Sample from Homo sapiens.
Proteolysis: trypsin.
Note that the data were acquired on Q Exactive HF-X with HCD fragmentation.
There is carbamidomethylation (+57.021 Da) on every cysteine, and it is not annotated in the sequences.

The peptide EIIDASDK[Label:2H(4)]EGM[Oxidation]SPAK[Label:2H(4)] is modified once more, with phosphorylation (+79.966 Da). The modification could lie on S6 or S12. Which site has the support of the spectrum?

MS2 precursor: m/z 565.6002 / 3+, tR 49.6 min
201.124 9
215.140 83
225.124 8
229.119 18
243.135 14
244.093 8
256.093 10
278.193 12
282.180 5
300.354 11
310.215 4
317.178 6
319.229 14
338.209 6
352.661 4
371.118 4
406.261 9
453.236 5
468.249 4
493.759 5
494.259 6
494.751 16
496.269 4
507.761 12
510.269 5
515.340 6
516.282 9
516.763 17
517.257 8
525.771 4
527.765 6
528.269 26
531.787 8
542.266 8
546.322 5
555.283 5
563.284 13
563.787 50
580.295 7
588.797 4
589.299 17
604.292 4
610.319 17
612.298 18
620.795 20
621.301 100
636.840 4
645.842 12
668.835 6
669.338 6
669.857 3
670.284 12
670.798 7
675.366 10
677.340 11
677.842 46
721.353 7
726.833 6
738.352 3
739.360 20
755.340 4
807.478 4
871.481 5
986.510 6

Agreement with y4 at 406.261, y6 at 610.319 and y7 at 739.360 is found for S6 but not for S12. The modification is on S6: EIIDAS[Phospho]DK[Label:2H(4)]EGM[Oxidation]SPAK[Label:2H(4)].

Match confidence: 99%
Peak identities:
internal-ID-CO	201.124
a2	215.140
b2-H2O	225.124
internal-ID	229.119
b2	243.135
y3	319.229
b3-H2O	338.209
y4	406.261
b4-H2O	453.236
y9 2+	493.759
y9 2+ iso1	494.259
y10-H3PO4 2+	528.269
y6-CH4SO	546.322
y11-H3PO4 2+	563.787
y6	610.319
y12-H3PO4 2+	621.301
y12 2+	670.284
y7-CH4SO	675.366
y13-H3PO4 2+	677.842
y7-H2O	721.353
y13 2+	726.833
y7	739.360
y8-CH4SO	807.478
y8	871.481
y9	986.510